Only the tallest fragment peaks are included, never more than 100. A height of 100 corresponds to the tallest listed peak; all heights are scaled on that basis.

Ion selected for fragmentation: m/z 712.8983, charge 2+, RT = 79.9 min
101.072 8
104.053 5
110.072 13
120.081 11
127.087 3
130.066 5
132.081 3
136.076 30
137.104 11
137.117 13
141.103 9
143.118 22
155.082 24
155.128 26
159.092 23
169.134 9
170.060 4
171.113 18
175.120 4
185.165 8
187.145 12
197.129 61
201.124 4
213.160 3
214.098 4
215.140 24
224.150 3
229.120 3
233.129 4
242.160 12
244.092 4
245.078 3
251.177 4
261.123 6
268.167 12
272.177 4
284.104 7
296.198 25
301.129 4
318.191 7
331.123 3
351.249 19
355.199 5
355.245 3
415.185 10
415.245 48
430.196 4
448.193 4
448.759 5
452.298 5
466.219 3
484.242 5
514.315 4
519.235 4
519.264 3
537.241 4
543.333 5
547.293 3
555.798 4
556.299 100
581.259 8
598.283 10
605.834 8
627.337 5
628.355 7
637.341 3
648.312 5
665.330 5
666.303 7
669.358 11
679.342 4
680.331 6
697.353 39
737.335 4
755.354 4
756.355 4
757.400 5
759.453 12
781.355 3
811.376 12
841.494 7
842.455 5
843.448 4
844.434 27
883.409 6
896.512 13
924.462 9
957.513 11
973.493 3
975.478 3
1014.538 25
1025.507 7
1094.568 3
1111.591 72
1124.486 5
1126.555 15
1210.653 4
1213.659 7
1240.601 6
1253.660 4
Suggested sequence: LTVPGLSENVPYK[+8.0142], probability 0.99
Molecular formula: C59[13C]6H105N13[15N]2O20
Monoisotopic mass: 1423.7802 Da
Matched intensity: 58%
Bond coverage: 11 of 12
Protein match: Integrin beta-4 (ITGB4, P16144)
Location: 1701-1713
Species: Homo sapiens
Precursor neutral mass: 1423.782 Da
Residues the ladder does not order: L1-T2
Ions assigned:
155.128: y1
318.191: y2
415.245: y3
514.315: y4
628.355: y5
757.400: y6
844.434: y7
957.513: y8
1014.538: y9
1111.591: y10
556.299: y10++
1210.653: y11
605.834: y11++
215.140: b2
137.117: y1-H2O
1094.568: y10-NH3
547.293: y10-H2O++
197.129: b2-H2O
296.198: b3-H2O
187.145: a2
127.087: int. PG-CO
143.118: int. GL-CO
155.082: int. PG
171.113: int. GL
201.124: int. TV
233.129: int. PY-CO
244.092: int. EN
261.123: int. PY
268.167: int. PGL
355.199: int. TVPG
430.196: int. SENV
484.242: int. PGLSE
598.283: int. PGLSEN
136.076: Y immonium

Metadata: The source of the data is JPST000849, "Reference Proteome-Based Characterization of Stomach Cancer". The origin of the sample is Homo sapiens. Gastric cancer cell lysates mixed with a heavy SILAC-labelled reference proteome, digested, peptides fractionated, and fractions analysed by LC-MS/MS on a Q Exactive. Recorded for this sample: strain: SNU-16; material: cells; health: stomach cancer; fraction: fraction 6. The protease here was trypsin. Data were collected with HCD fragmentation on Q Exactive.